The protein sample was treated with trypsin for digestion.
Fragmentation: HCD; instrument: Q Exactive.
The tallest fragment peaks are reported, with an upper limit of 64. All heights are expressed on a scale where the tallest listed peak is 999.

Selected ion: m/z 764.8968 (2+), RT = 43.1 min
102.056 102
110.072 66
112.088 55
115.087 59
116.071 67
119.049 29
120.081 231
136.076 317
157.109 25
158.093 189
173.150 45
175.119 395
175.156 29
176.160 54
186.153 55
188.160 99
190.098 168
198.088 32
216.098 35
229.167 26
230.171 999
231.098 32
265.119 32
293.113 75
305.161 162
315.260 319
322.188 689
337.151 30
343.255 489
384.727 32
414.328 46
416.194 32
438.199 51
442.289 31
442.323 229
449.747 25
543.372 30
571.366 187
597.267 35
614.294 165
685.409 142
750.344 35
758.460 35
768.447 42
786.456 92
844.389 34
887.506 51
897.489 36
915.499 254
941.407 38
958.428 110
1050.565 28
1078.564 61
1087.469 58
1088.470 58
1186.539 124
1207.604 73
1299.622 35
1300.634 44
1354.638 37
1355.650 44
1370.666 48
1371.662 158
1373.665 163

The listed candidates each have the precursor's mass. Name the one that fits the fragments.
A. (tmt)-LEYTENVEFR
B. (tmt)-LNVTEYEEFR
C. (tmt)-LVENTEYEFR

Which one? C, (tmt)-LVENTEYEFR.

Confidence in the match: confident
Annotation: 175.12: y1; 322.19: y2; 614.29: y4; 844.39: y6; 958.43: y7; 1087.47: y8; 1186.54: y9; 343.26: b1; 442.32: b2; 571.37: b3; 685.41: b4; 786.46: b5; 915.50: b6; 1078.56: b7; 1207.60: b8; 157.11: y1-H2O; 158.09: y1-NH3; 305.16: y2-NH3; 597.27: y4-NH3; 941.41: y7-NH3; 768.45: b5-H2O; 897.49: b6-H2O; 315.26: a1; 414.33: a2; 543.37: a3; 758.46: a5; 887.51: a6; 1050.57: a7; 198.09: int(NT-H2O); 216.10: int(NT); 231.10: int(TE); 265.12: int(EY-CO); 293.11: int(EY); 102.06: imm(E); 112.09: imm(R-NH3); 120.08: imm(F); 136.08: imm(Y); 230.17: cleaved tag; 1088.47: y8 iso1